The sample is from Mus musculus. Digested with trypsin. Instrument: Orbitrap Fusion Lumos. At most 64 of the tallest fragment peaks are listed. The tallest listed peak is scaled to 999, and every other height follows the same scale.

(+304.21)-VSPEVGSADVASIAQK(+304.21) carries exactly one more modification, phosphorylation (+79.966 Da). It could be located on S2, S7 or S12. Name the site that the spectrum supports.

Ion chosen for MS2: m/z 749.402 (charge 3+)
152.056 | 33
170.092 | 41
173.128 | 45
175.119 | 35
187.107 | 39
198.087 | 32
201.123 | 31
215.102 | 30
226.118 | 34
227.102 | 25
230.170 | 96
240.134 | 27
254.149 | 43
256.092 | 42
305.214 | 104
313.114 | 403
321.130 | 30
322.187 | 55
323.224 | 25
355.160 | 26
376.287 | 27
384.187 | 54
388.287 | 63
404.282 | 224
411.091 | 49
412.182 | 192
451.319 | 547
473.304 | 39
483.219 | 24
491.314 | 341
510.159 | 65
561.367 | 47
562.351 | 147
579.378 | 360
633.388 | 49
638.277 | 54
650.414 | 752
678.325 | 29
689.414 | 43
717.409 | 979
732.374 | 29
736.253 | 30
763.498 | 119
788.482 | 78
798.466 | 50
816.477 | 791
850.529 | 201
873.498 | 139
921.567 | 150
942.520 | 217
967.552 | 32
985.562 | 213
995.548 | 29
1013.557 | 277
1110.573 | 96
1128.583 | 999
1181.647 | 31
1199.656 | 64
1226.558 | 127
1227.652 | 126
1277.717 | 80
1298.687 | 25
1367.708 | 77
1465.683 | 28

Evidence: b(2) at 491.314, b(4) at 717.409 and b(5) at 816.477. Fits S7. Does not fit S2. y(5) at 850.529, y(6) at 921.567 and b(9) at 1226.558: consistent with S7, not with S12. Answer: S7 ((+304.21)-VSPEVGS(+79.97)ADVASIAQK(+304.21)).

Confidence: high
Fragment matches: 173.13 -> int SI-CO, 187.11 -> int DV-CO, 201.12 -> int SI, 215.10 -> int DV, 227.10 -> int PE, 305.21 -> whole tag, 376.29 -> a(1), 404.28 -> b(1), 411.09 -> int GS(+79.97)AD, 451.32 -> y(1), 473.30 -> b(2)-H2O, 491.31 -> b(2), 561.37 -> y(2)-H2O, 562.35 -> y(2)-NH3, 579.38 -> y(2), 633.39 -> y(3)-NH3, 650.41 -> y(3), 689.41 -> a(4), 717.41 -> b(4), 763.50 -> y(4), 788.48 -> a(5), 798.47 -> b(5)-H2O, 816.48 -> b(5), 850.53 -> y(5), 873.50 -> b(6), 921.57 -> y(6), 942.52 -> b(7)-H3PO4, 1013.56 -> b(8)-H3PO4, 1128.58 -> b(9)-H3PO4, 1226.56 -> b(9), 1227.65 -> b(10)-H3PO4, 1298.69 -> b(11)-H3PO4, 1465.68 -> b(12)-H2O